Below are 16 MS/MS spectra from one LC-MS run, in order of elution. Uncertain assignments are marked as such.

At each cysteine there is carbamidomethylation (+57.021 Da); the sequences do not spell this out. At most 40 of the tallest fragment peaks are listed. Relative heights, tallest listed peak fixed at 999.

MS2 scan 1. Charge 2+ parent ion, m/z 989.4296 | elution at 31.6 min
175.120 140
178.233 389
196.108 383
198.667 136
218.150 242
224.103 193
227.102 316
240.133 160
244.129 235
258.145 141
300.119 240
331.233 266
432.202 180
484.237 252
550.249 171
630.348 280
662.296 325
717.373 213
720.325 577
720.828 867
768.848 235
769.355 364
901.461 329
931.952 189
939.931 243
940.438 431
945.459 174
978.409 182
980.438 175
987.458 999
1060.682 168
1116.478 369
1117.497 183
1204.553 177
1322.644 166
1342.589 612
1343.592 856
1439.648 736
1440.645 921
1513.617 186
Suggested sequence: KDS(ph)FSQESSPSSPSDLAK picked at isotope +1 30%; KDSFS(ph)QESSPSSPSDLAK picked at isotope +1 25%; KDSFSQESS(ph)PSSPSDLAK picked at isotope +1 20%; KDSFSQES(ph)SPSSPSDLAK picked at isotope +1 15%
Assignments (best match): y2 +AK (218.150), y3 +L (331.233), y6 +PSD (630.348), y7 +S (717.373), y9 +PS (901.461), y12 +ESS (1204.553), b2 +KD (244.129), b2-NH3 (227.102), b9-H3PO4 (978.409), parent-H3PO4 2+ (939.931), parent-H3PO4 2+ iso1 (940.438)

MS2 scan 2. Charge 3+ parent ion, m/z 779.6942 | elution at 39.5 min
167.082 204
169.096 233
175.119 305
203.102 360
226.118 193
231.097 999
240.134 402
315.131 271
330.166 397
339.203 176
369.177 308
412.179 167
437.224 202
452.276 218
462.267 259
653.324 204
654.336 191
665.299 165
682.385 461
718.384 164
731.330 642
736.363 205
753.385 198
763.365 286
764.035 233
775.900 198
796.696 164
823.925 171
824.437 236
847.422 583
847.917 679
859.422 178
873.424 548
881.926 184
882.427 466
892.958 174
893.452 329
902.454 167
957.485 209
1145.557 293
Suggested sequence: unknown

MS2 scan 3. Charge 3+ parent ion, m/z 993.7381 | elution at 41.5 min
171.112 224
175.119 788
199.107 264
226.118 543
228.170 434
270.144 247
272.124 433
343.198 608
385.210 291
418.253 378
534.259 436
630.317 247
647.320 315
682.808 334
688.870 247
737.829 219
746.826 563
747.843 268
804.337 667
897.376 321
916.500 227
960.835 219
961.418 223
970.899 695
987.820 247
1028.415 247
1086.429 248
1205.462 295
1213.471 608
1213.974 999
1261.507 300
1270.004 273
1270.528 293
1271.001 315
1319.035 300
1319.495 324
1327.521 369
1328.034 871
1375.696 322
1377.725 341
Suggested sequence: VKDIGS(ph)EN(deam)DFADDEHSTFEDNDSRR 90%
Assignments: y1 +R (175.119), y3 +SR (418.253), y5 +ND (647.320), y12 2+ (746.826), y13 2+ +D (804.337), y15 2+ +AD (897.376), y16 2+ +F (970.899), y17 2+ +D (1028.415), b2 +VK (228.170), b3 +D (343.198), y12-H2O 2+ (737.829), y21-H3PO4 2+ (1213.471), y22-H3PO4 2+ (1270.004), y23-H3PO4 2+ (1327.521), IG internal (171.112), y21-H3PO4 2+ iso1 (1213.974), y23-H3PO4 2+ iso1 (1328.034)

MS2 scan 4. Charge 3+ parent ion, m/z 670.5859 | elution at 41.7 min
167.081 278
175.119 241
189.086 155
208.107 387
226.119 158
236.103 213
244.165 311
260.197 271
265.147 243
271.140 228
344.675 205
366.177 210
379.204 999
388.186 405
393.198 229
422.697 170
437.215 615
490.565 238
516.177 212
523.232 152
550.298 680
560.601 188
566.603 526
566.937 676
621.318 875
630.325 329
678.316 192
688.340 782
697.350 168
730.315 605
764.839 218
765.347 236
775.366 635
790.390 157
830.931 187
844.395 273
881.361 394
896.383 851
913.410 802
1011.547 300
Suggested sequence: LDHALS(ph)S(ph)PSS(ph)PCEEIK 50%; LDHALSS(ph)PS(ph)S(ph)PCEEIK 25%; other 25%
Assignments (best match): y2 +IK (260.197), y5 +CEE (678.316), y6 +P (775.366), y6 2+ (388.186), b3 +LDH (366.177), b4 +A (437.215), b5 +L (550.298), y7-H3PO4 (844.395), y7-H3PO4 2+ (422.697), PCEE internal (516.177)

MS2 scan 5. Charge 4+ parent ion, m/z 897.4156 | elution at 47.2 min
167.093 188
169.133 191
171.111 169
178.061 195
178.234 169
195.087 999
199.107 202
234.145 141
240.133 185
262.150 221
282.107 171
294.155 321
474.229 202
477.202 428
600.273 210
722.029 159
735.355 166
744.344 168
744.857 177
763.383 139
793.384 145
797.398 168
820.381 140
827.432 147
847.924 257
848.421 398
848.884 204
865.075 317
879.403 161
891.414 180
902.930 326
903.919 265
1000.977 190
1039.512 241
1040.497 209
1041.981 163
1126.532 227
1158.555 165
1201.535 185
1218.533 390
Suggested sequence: GHVTWSLHGPENATPVPDS(ph)PDGKSPDNHSQTLK picked at isotope +1 40%; GHVTWSLHGPENATPVPDSPDGKS(ph)PDNHSQTLK picked at isotope +1 10%; other 50%
Assignments (best match): y7 (827.432), y9 +PD (1039.512), y10 +S (1126.532), b2 +GH (195.087), b3 +V (294.155), b14 2+ (744.344), y17-H3PO4 2+ (902.930), y19-H3PO4 2+ (1000.977), b7-H2O (763.383), b14-H2O 2+ (735.355), a2 (167.093), VTWS internal (474.229)

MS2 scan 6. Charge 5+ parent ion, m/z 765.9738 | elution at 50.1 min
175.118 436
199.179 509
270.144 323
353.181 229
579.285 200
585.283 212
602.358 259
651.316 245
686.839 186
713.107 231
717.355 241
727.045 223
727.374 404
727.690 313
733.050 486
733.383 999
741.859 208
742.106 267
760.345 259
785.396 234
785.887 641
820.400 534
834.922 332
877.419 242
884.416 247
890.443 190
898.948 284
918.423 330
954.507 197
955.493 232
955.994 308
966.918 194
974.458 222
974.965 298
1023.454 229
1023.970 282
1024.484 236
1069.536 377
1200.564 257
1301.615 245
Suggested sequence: LIAASSRPNQAGSEGQLVLSSSQSEES(ph)DLGEEGKKR picked at isotope +1 15%; LIAASSRPNQAGSEGQLVLSSSQS(ph)EESDLGEEGKKR picked at isotope +1 10%; LIAASSRPNQAGSEGQLVLSSS(ph)QSEESDLGEEGKKR picked at isotope +1 10%; LIAASSRPNQAGSEGQLVLSS(ph)SQSEESDLGEEGKKR picked at isotope +1 10%; other 55%
Assignments (best match): y1 +R (175.118), y17 2+ (966.918), y18 2+ +L (1023.454), y18-H3PO4 2+ (974.458), a2 (199.179), y18-H3PO4 2+ iso1 (974.965)

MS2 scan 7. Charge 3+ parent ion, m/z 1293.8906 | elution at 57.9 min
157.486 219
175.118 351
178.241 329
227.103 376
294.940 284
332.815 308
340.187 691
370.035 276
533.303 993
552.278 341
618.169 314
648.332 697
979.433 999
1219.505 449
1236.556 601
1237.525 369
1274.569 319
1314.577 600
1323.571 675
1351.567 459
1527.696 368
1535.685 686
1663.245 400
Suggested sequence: SNGPTPELLAS(ph)SPPDN(deam)KSPDEATAADQESEDDLSASR 35%; SN(deam)GPTPELLAS(ph)SPPDNKSPDEATAADQESEDDLSASR 15%; other 50%
Assignments (best match): y1 +R (175.118), y5 (533.303), y6 +D (648.332), y9 +SED (979.433), y11 +QE (1236.556), y12 +D (1351.567), y25 2+ (1323.571), y11-NH3 (1219.505), y32-H3PO4 2+ (1663.245), b13-NH3 (1314.577), PE internal (227.103), PEL internal (340.187)

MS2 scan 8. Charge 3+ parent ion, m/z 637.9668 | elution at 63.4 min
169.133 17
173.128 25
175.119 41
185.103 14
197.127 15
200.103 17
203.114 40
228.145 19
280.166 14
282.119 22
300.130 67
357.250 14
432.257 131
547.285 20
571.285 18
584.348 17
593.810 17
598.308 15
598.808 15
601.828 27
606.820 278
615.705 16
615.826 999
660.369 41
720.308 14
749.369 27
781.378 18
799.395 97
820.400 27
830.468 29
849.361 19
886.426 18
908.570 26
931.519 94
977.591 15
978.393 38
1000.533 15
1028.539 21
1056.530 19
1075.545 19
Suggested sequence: RAS(ph)LLQAIEECQQER picked at isotope +1 80%; other 20%
Assignments: y1 +R (175.119), y5 (720.308), y7 +EE (978.393), b2 +RA (228.145), b6 (749.369), b7 +A (820.400)

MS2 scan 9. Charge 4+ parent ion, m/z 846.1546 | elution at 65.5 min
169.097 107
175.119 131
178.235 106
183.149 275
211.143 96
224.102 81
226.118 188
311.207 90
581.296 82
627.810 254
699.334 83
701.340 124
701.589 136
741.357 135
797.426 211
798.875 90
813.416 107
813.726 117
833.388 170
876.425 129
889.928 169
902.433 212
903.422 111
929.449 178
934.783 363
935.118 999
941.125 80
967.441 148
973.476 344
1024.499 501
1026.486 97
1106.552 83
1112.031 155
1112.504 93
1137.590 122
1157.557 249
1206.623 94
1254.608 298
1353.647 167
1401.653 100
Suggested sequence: AAAGPLPPISADTRDQFGSSHS(ph)LPEVQQHMR picked at isotope +1 25%; AAAGPLPPISADTRDQFGSS(ph)HSLPEVQQHMR picked at isotope +1 10%; AAAGPLPPIS(ph)ADTRDQFGSSHSLPEVQQHMR picked at isotope +1 10%; AAAGPLPPISADTRDQFGS(ph)SHSLPEVQQHMR picked at isotope +1 10%; other 45%
Assignments (best match): y1 +R (175.119), y5 (699.334), y8 +PEV (1024.499), y9 +L (1137.590), y25 3+ (967.441)

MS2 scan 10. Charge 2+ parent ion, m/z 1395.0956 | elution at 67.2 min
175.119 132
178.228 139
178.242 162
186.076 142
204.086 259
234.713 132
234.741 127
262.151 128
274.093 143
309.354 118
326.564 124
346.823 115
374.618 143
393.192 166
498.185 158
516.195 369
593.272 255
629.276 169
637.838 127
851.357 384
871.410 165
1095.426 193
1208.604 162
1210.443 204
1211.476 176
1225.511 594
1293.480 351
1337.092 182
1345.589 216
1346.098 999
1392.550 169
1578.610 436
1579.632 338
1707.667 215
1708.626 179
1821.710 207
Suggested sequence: KLPSESDLLEGEVT(ph)DEDEEAEMSR picked at isotope +1 90%
Assignments: y1 +R (175.119), y2 +S (262.151), y3 +M (393.192), y5 +AE (593.272), y7 +EE (851.357), y9 +ED (1095.426), y11-H3PO4 (1293.480), y12-H3PO4 (1392.550), y14-H3PO4 (1578.610), y15-H3PO4 (1707.667), PSESD internal (516.195), PSESDL internal (629.276)

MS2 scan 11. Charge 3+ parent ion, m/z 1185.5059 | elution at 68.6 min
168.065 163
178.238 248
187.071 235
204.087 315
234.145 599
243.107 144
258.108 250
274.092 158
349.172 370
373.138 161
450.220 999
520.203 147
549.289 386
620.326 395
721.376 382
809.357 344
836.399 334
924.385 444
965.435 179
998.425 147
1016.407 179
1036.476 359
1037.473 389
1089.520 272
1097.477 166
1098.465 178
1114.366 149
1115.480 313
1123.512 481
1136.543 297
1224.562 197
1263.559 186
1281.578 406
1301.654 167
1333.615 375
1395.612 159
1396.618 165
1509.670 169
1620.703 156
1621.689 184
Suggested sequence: LS(ph)QTASEDSDVFGEADAIQNNGTSAEDTAVTDSK picked at isotope +1 25%; LSQTAS(ph)EDSDVFGEADAIQNNGTSAEDTAVTDSK picked at isotope +1 25%; LSQT(ph)ASEDSDVFGEADAIQNNGTSAEDTAVTDSK picked at isotope +1 25%; LSQTASEDS(ph)DVFGEADAIQNNGTSAEDTAVTDSK picked at isotope +1 20%
Assignments (best match): y2 +SK (234.145), y3 +D (349.172), y4 +T (450.220), y5 +V (549.289), y6 +A (620.326), y7 +T (721.376), y8 +D (836.399), y9 +E (965.435), y10 +A (1036.476), y11 +S (1123.512), y12 +T (1224.562), y13 +G (1281.578), y14 +N (1395.612), y15 +N (1509.670), y22 2+ (1097.477), y13-H2O (1263.559), y16-NH3 (1620.703), b10-H3PO4 (1016.407), b11-H3PO4 (1115.480), GE internal (187.071), QN internal (243.107), GEA internal (258.108), GEAD internal (373.138), y10 iso1 (1037.473), y14 iso1 (1396.618)

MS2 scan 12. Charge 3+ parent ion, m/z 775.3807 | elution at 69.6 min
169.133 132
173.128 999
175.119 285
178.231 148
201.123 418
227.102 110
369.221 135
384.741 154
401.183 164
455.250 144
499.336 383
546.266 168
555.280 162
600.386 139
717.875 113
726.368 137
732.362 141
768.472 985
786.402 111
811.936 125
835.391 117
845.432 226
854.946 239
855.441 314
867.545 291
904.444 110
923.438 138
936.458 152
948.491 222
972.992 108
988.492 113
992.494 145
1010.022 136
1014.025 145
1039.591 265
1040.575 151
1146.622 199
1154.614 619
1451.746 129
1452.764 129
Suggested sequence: SLMSVSGIES(ph)VN(deam)GDVPATPVKR 90%
Assignments: y1 +R (175.119), y4 +PVK (499.336), y5 +T (600.386), y7 +PA (768.472), y7 2+ (384.741), y8 +V (867.545), y10 +GD (1039.591), y11 +N(deam) (1154.614), b2 +SL (201.123), b9 (904.444), y14-H3PO4 (1451.746), y17-H3PO4 2+ (854.946), b4-H2O (401.183), a2 (173.128), y17-H3PO4 2+ iso1 (855.441)

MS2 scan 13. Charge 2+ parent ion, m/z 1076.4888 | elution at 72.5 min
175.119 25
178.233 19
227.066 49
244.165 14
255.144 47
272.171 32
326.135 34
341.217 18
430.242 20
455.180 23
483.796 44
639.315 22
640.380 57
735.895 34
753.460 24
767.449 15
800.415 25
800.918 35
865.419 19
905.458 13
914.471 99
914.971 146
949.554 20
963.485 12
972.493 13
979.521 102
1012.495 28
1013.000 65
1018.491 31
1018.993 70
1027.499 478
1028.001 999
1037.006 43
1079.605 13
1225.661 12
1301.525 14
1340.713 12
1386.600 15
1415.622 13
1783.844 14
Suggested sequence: GPEPDTIIGYS(ph)GEDLPSAPR picked at isotope +1 25%; GPEPDTIIGY(ph)SGEDLPSAPR picked at isotope +1 10%; GPEPDT(ph)IIGYSGEDLPSAPR picked at isotope +1 10%; other 55%
Assignments (best match): y1 +R (175.119), y2 +P (272.171), y4 +SA (430.242), y6 +LP (640.380), y2-NH3 (255.144)

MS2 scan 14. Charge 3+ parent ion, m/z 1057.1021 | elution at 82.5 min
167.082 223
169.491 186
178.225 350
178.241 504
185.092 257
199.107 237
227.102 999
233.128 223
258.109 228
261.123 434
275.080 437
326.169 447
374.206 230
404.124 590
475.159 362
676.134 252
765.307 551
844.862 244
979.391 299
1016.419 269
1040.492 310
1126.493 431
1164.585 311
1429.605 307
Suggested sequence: NCEAPYIPEVSS(ph)PTDTSNFDVDDDCLK picked at isotope +1 25%; NCEAPYIPEVSSPTDTS(ph)NFDVDDDCLK picked at isotope +1 10%; NCEAPYIPEVS(ph)SPTDTSNFDVDDDCLK picked at isotope +1 5%; NCEAPYIPEVSSPTDT(ph)SNFDVDDDCLK picked at isotope +1 5%; other 55%
Assignments (best match): y6 (765.307), y8 +DV (979.391), b2 +NC (275.080), b3 +E (404.124), b4 +A (475.159), PEV internal (326.169), PYI internal (374.206)

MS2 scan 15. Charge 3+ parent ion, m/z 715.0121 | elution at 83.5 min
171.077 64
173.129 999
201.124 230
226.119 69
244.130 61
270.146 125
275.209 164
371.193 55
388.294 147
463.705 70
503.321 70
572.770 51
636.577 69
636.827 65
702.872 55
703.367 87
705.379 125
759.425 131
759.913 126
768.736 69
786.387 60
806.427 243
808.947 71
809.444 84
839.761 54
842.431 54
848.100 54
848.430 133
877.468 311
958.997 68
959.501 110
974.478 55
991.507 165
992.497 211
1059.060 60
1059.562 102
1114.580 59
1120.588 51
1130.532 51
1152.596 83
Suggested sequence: DGIDHSNIGNKMLQAMGWR 25%; (fo)-TQLSQAINDSEMRAIYM(ox)K 10%; other 65%
Assignments (best match): y8 (992.497), y9 +K (1120.588), y12 2+ +IGN (702.872)

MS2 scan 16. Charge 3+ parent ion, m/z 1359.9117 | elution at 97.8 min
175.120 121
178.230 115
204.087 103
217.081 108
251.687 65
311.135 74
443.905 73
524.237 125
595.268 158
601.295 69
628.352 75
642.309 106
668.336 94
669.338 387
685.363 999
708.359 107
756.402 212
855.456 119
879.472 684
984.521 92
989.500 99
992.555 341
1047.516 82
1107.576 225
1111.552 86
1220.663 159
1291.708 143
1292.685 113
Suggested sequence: EADLS(ph)DQYEAACESACSEAESTTAEALDLPLPSYFR picked at isotope +1 15%; EADLSDQYEAACESACSEAES(ph)TTAEALDLPLPSYFR picked at isotope +1 10%; EADLSDQYEAACESACSEAESTT(ph)AEALDLPLPSYFR picked at isotope +1 10%; EADLSDQYEAACESACS(ph)EAESTTAEALDLPLPSYFR picked at isotope +1 5%; other 60%
Assignments (best match): y1 +R (175.120), y5 (669.338), y7 +PL (879.472), y8 +L (992.555), y9 +D (1107.576), y10 +L (1220.663), y11 +A (1291.708), ES internal (217.081)

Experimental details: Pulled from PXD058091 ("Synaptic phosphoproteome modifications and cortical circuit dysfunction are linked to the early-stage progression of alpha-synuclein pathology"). Organism(s): Mus musculus. Digestion enzyme: trypsin. Instrument and fragmentation method: Orbitrap Fusion Lumos, HCD.